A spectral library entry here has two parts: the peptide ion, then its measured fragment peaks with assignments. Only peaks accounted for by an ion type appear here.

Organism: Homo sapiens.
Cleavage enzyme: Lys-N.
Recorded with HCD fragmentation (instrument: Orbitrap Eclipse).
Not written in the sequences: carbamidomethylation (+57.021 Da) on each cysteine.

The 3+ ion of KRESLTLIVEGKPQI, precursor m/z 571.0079
1. 186.124;34 [internal GK]
2. 229.118;15 [internal VE]
3. 315.164;12 [internal EGK]
4. 357.212;98 [y(3)]
5. 405.745;35 [b(7)-H2O^2]
6. 414.236;14 [internal VEGK]
7. 414.750;75 [b(7)^2]
8. 471.294;23 [b(8)^2]
9. 528.309;13 [y(14)^3]
10. 542.326;33 [y(5)]
11. 614.360;17 [b(5)]
12. 653.355;29 [y(6)-H2O]
13. 671.371;59 [y(6)]
14. 697.391;19 [b(6)-H2O]
15. 715.401;24 [b(6)]
16. 770.434;69 [y(7)]
17. 800.496;41 [a(7)]
18. 828.489;100 [b(7)]
19. 941.572;29 [b(8)]
Estimated confidence: 0.99